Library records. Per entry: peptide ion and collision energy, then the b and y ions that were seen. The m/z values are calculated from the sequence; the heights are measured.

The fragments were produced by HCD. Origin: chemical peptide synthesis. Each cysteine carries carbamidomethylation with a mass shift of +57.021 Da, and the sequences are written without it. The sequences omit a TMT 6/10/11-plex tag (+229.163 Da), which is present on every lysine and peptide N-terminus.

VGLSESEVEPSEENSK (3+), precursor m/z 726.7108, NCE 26
329.239,"2" <b(1)>
376.276,"19" <y(1)>
463.308,"14" <y(2)>
499.344,"5" <b(3)>
510.264,"100" <y(7)++>
574.785,"6" <y(8)++>
577.351,"23" <y(3)>
586.376,"4" <b(4)>
706.393,"27" <y(4)>
715.419,"15" <b(5)>
802.451,"7" <b(6)>
835.436,"7" <y(5)>
922.468,"8" <y(6)>
931.493,"54" <b(7)>
1019.521,"62" <y(7)>
1030.562,"22" <b(8)>
1148.563,"9" <y(8)>
1159.604,"64" <b(9)>
1247.632,"2" <y(9)>

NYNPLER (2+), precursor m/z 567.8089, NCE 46
175.119,"100" <y(1)>
304.162,"7" <y(2)>
344.213,"50" <b(1)>
417.246,"2" <y(3)>
507.276,"35" <b(2)>
514.298,"14" <y(4)>
621.319,"58" <b(3)>
628.341,"3" <y(5)>
718.372,"4" <b(4)>
791.405,"3" <y(6)>
831.456,"1" <b(5)>

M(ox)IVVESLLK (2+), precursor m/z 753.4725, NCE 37
376.276,"100" <y(1)>
377.206,"45" <b(1)>
489.360,"61" <y(2)>
490.290,"23" <b(2)>
589.358,"25" <b(3)>
602.444,"25" <y(3)>
688.427,"14" <b(4)>
689.476,"65" <y(4)>
817.469,"11" <b(5)>
818.518,"67" <y(5)>
904.501,"10" <b(6)>
917.587,"73" <y(6)>
1016.655,"52" <y(7)>
1129.739,"35" <y(8)>

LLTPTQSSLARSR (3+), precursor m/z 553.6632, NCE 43
175.119,"26" <y(1)>
245.148,"1" <y(4)++>
262.151,"12" <y(2)>
301.690,"3" <y(5)++>
343.254,"63" <b(1)>
345.206,"5" <y(6)++>
388.722,"4" <y(7)++>
418.252,"3" <y(3)>
452.752,"5" <y(8)++>
456.338,"66" <b(2)>
489.289,"6" <y(4)>
503.275,"4" <y(9)++>
551.802,"25" <y(10)++>
557.386,"100" <b(3)>
602.326,"10" <y(11)++>
658.868,"8" <y(12)++>
689.405,"6" <y(6)>
699.419,"10" <b(11)++>
742.935,"4" <b(12)++>
755.486,"10" <b(5)>
776.437,"8" <y(7)>
883.545,"1" <b(6)>
904.496,"3" <y(8)>
1005.544,"2" <y(9)>
1102.596,"6" <y(10)>